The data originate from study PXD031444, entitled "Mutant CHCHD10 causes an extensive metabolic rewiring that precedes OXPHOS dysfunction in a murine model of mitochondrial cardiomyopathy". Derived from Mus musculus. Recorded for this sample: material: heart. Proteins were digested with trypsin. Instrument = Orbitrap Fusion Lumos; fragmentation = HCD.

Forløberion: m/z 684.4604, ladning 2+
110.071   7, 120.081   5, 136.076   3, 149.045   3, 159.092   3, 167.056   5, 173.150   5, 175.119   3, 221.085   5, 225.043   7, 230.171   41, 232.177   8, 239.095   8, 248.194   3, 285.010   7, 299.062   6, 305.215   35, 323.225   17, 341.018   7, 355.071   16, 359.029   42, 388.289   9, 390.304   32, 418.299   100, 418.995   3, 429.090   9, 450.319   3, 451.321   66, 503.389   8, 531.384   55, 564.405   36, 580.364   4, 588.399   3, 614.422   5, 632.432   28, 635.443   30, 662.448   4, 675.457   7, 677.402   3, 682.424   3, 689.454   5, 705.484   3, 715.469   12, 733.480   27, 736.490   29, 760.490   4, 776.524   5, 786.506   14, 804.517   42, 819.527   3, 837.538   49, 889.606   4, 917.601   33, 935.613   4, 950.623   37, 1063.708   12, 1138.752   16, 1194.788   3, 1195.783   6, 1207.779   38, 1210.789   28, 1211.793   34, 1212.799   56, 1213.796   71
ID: (tmtpro)-LITTALK(tmtpro) (prob. 0.80); or (tmtpro)-ILTTALK(tmtpro) (prob. 0.20)
The sequence fits with Ile and with Leu.
Precursor neutral mass: 1366.906 Da
Fragment matches (top candidate):
418.299  b1
451.321  y1
531.384  b2
837.538  y5
804.517  b5
950.623  y6
564.405  y2
305.215  whole tag
917.601  b6
390.304  a1
635.443  y3
736.490  y4
632.432  b3
733.480  b4
786.506  b5-H2O
715.469  b4-H2O
503.389  a2
675.457  prec-H2O(2+)
776.524  a5
614.422  b3-H2O
889.606  a6
705.484  a4
819.527  y5-H2O